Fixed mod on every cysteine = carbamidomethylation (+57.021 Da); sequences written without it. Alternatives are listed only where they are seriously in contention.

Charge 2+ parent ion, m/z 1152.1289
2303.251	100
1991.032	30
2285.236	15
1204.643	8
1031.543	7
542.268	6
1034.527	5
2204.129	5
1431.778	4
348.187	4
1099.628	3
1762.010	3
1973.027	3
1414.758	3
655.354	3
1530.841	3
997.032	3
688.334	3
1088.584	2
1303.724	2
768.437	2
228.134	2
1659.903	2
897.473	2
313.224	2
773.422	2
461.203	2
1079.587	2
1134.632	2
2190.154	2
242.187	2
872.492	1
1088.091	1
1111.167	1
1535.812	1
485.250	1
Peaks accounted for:
348.187: y(4)
485.250: y(5) +H
542.268: y(6) +G
655.354: y(7) +L
768.437: y(8) +L
897.473: y(9) +E
1034.527: y(10) +H
1204.643: y(12) +GL
1303.724: y(13) +V
1431.778: y(14) +Q
1530.841: y(15) +V
1659.903: y(16) +E
1991.032: y(19) +PSF
1031.543: y(20)(2+) +A
2190.154: y(21) +K
242.187: b(2) +LK
313.224: b(3) +A
773.422: b(7)
872.492: b(8) +V
1099.628: b(10) +QV
1535.812: b(14)
1762.010: b(16) +LL
1414.758: y(14)-NH3
1973.027: y(19)-H2O
2303.251: parent
228.134: int. VQ
461.203: int. PSFE
688.334: int. PSFEVQ
Rank 1: LKAPSFEVQVGLHELLGHGSGK (confident, 99%)
Mods: none
Chemical formula: C104H167N29O30
Calculated mass: 2302.2434 Da
Mass error: -0.1 ppm
Neutral mass: 2302.243 Da
Residues the ladder does not order: P4-F6, G11-L12, G19-K22

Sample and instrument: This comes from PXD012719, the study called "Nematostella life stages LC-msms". The material is from Nematostella vectensis. Cleaved with trypsin. Source instrument: Q Exactive. Charge deconvolution was applied to those fragments whose charge was readable.